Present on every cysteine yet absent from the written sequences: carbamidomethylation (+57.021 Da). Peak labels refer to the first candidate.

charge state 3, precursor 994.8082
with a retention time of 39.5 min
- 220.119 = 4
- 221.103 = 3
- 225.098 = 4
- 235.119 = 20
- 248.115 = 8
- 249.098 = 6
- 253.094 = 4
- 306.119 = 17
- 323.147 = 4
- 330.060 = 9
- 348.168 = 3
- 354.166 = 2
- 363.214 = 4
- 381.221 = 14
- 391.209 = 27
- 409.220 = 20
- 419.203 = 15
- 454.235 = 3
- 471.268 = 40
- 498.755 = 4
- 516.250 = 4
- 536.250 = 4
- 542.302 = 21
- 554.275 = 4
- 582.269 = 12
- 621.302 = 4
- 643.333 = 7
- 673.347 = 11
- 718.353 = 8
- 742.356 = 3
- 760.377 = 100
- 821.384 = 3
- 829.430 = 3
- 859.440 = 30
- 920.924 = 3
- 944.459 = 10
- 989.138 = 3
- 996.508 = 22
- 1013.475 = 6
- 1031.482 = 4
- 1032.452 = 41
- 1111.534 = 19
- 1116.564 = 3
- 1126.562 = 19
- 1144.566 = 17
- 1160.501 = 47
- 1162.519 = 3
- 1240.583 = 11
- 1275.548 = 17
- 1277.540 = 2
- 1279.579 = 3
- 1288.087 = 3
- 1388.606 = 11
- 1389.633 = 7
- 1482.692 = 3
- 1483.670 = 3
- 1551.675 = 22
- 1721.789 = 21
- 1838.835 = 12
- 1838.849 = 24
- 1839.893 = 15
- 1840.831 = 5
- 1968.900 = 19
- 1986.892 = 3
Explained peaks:
int. SH 225.098
int. HP 235.119
int. DH 253.094
b4-H2O 391.209
b4 409.220
y5-NH3 454.235
y5 471.268
y10 2+ 498.755
b10 2+ 516.250
int. PHSVD 536.250
y6 542.302
b6 643.333
y7 673.347
y8-H2O 742.356
y8 760.377
b8 829.430
y9 859.440
b9 944.459
precursor-NH3 3+ 989.138
y10 996.508
b10-H2O 1013.475
b10 1031.482
y11 1111.534
b11-H2O 1126.562
b11 1144.566
y12 1240.583
y14 1482.692
y18 1838.849
b19-H2O 1968.900
b19 1986.892
Peptide: ALSHPHSVDSLPTSANQEDHVSMAPAAGR
Probability: 0.99
Runners-up: none
Molecular formula: C124H196N40O44S | Calculated monoisotopic mass: 2981.4050 Da | Share of listed intensity explained: 58% | Cleavages seen: 15 of 28 | Order taken from the database: A1-H4, P5-H6, S7-V8, P12-A15, N16-Q17, P25-R29
Another precursor seems to contribute: QHGLYIDGAPCAAQSENR (2+), giving b3 323.147, y9 1032.452, y12 1275.548, y16 1721.789

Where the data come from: Runs appear to be phosphoproteomic analyses (HAMMOC phosphopeptide enrichment) of Klebsiella pneumoniae and a magA-related sample. Phosphopeptide enrichment by HAMMOC; proteomics LC-MS/MS processed with MaxQuant. Peptides were produced with trypsin as the protease.